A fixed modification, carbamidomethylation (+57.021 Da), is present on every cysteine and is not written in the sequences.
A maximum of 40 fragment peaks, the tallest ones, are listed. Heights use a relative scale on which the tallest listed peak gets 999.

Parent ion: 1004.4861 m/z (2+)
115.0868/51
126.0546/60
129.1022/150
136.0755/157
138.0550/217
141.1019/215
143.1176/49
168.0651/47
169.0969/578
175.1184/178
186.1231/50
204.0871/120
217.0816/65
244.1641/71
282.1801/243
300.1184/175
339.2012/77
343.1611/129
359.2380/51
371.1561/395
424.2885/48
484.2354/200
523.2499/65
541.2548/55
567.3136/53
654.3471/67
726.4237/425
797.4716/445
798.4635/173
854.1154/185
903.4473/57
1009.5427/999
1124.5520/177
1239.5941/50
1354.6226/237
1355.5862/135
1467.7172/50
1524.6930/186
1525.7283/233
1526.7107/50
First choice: SDPALGLDDDPDAPAAQLAR
P(correct): 0.99
Modified residues: none
Source protein: ProSAAS (PCSK1N, Q9UHG2)
Protein positions: 119-138
Observed mass: 2006.958 Da
Marked peaks:
175.1184 y1 +R
359.2380 y3 +LA
726.4237 y7
797.4716 y8 +A
1009.5427 y10 +PD
1124.5520 y11 +D
1239.5941 y12 +D
1354.6226 y13 +D
1467.7172 y14 +L
903.4473 y18++
300.1184 b3 +SDP
371.1561 b4 +A
484.2354 b5 +L
541.2548 b6 +G
654.3471 b7 +L
523.2499 b6-H2O
343.1611 a4
141.1019 int PA-CO
169.0969 int PA
282.1801 int PAL
339.2012 int PALG
567.3136 int PALGLD

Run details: The sample is from Homo sapiens. Conditions of this sample: run type: fraction series; material: post-mortem brain tissue; clinical group: dementia; fraction: ERLIC fraction 18. Tandem mass spectra were obtained by HCD.